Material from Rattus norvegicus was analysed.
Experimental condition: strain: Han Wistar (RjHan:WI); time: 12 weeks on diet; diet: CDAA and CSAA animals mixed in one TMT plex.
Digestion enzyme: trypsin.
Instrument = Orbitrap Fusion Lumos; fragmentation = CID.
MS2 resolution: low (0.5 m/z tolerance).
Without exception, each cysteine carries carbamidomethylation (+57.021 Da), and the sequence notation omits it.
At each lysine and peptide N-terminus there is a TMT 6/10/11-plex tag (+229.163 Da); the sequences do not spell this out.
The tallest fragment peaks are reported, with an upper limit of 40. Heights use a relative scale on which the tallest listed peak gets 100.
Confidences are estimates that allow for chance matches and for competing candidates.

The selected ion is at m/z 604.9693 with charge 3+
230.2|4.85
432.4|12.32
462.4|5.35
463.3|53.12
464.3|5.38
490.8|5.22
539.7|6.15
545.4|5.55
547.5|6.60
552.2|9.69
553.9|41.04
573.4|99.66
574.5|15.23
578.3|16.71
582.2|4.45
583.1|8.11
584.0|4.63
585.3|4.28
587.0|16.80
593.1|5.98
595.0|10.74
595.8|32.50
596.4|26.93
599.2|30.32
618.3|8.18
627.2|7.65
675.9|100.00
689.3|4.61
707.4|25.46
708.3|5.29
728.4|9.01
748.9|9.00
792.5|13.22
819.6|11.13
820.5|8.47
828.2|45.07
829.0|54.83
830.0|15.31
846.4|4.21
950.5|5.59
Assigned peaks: 432.4 -> b6^2; 463.3 -> y2; 464.3 -> y2 isotope; 553.9 -> y7^2 or b8^2; 578.3 -> y3 or b4; 599.2 -> p-18^3; 618.3 -> y8^2 or b9^2; 675.9 -> b10^2; 707.4 -> y4 or b5; 748.9 -> y11^2; 846.4 -> b6-17; 950.5 -> y6
ID: SSSSERNEEDSK, 99%
Modified residues: only the fixed ones | Chemical formula: C66[13C]8H123N19[15N]2O31 | Monoisotopic mass: 1811.8903 Da | Share of listed intensity explained: 41% | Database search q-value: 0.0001 | From protein: Melanoma inhibitory activity protein 2 (Mia2, A0A8I5ZSK4) | Residues: 544-555 | Organism: Rattus norvegicus